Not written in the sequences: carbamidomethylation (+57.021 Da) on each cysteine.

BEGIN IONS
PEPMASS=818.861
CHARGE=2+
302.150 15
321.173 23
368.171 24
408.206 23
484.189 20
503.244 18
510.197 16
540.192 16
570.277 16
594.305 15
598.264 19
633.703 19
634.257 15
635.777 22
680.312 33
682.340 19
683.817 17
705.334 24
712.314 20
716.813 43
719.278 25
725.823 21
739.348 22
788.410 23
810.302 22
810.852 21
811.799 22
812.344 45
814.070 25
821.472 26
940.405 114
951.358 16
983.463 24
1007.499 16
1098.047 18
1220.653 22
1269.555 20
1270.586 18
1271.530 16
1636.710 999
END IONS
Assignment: GFYDK(+86.04)DSSGWSSSK
Conf.: 40%
Peak identities:
m/z 321.173: y3
m/z 408.206: y4
m/z 940.405: y9
m/z 1269.555: y11
m/z 716.813: y12++
m/z 812.344: b6
m/z 1636.710: precursor

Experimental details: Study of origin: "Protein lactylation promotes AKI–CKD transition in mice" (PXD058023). This one is from Mus musculus. The sample: material: kidney. Enzyme: trypsin. Note that the instrument was timsTOF Pro. Note that fragments of known charge are reported as if singly charged.